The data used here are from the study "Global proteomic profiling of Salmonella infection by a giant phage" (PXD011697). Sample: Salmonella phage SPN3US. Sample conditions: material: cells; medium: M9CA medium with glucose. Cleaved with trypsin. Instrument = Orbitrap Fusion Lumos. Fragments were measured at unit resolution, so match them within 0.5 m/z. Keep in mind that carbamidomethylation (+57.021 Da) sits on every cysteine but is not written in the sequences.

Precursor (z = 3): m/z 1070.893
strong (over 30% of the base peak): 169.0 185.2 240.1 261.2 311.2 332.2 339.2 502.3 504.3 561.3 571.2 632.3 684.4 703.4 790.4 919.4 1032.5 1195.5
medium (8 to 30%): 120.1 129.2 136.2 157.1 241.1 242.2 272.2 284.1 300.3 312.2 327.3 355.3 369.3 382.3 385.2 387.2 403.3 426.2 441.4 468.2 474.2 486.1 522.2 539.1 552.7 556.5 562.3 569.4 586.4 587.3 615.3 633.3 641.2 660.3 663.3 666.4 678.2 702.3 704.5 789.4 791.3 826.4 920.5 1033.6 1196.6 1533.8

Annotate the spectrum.
261.2 y3, 332.2 y4, 403.3 y5, 504.3 y6, 561.3 y7, 632.3 y8, 703.4 y9, 790.4 y10, 919.4 y11, 1032.5 y12, 1195.5 y13, 1533.8 y17, 185.2 b2, 387.2 b4, 502.3 b5, 702.3 b7, 789.4 b8, 385.2 y5-H2O, 615.3 y8-NH3, 369.3 b4-H2O, 571.2 b6-H2O, 684.4 b7-H2O, 157.1 a2, 474.2 a5, 120.1 imm. F, 136.2 imm. Y, 562.3 y7 isotope, 633.3 y8 isotope, 704.5 y9 isotope, 791.3 y10 isotope, 920.5 y11 isotope, 1033.6 y12 isotope, 1196.6 y13 isotope

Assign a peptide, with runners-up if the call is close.
ALTTDSLSSVFSGLVGAAPAAVYIESAAGTAAGGK
How sure: near certain, 99%
Close rivals: none

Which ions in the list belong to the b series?
b2, b4, b5, b7 and b8.

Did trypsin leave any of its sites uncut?
Zero.

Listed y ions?
y3, y4, y5, y6, y7, y8, y9, y10, y11, y12, y13 and y17.